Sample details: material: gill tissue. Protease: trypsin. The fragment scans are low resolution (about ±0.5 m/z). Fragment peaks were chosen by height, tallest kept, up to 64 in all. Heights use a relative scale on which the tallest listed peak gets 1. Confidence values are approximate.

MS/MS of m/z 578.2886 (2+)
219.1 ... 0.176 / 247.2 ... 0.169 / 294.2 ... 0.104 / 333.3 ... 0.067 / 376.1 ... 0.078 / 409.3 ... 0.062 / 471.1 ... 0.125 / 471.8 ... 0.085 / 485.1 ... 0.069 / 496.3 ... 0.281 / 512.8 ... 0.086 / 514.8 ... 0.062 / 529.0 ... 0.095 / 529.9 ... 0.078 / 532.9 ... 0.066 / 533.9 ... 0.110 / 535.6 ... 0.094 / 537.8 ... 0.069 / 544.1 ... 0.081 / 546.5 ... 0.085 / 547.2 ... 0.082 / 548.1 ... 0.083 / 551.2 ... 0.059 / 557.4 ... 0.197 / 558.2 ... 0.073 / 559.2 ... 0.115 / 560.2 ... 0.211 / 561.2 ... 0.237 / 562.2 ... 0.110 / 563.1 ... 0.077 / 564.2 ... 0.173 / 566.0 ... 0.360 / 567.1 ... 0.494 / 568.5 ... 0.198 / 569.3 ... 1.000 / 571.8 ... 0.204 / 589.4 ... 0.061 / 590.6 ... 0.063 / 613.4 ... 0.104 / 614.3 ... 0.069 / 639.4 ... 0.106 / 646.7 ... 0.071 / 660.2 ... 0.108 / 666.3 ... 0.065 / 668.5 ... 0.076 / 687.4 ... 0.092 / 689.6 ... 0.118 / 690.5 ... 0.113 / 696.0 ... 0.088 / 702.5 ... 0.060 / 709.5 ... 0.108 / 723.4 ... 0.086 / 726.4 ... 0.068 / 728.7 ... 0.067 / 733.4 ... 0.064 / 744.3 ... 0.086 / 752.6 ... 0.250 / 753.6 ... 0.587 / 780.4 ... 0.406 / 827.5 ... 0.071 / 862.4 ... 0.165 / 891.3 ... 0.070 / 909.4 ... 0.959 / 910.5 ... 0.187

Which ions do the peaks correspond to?
y2 294.2; y3 409.3; y4 496.3; y5 567.1; y6 666.3; y7 723.4; y8 780.4; y9 909.4; y10(2+) 529.0; b2 247.2; b3 376.1; b6 589.4; b7 660.2; b9 862.4; a2 219.1; precursor-H2O(2+) 569.3; y9 iso1 910.5

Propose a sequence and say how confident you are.
VFEGGVASDFK
Estimated confidence: high, 99%
Other contenders: none

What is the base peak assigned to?
The peak at m/z 569.3 belongs to precursor-H2O(2+), i.e. the whole peptide after loss of water.